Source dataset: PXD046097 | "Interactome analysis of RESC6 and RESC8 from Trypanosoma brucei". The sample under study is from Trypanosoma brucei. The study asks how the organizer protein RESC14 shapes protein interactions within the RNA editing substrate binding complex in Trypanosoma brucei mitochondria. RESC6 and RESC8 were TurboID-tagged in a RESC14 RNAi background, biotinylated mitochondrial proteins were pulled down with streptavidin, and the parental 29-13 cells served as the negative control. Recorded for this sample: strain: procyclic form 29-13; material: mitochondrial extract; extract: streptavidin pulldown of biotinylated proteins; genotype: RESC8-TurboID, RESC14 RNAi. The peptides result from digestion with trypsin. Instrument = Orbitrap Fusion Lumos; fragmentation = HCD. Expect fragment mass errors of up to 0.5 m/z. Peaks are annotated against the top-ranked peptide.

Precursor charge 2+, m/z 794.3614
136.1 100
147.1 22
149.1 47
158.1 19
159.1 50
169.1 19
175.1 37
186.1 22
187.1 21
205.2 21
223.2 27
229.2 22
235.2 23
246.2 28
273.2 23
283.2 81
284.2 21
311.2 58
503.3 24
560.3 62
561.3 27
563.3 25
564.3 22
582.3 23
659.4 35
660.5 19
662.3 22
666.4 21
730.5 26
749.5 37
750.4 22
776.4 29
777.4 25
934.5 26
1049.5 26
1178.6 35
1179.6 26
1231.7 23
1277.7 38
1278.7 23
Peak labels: y1 175.1, y4 563.3, y5 662.3, y6 749.5, y8 934.5, y9 1049.5, y10 1178.6, y11 1277.7, b2 311.2, y1-NH3 158.1, a2 283.2, y10 M+1 1179.6, y11 M+1 1278.7
Best match: YFVEDNASVMQER
Confidence: near certain
Lower-ranked matches: none
PTMs: none | Elemental formula: C68H102N18O24S | Calculated mass: 1586.7035 Da | Bond coverage: 8 of 12 | Organism: Trypanosoma brucei | Measured neutral mass: 1586.708 Da | Order not fixed by the main ion series: Y1-F2, N6-A7, M10-E12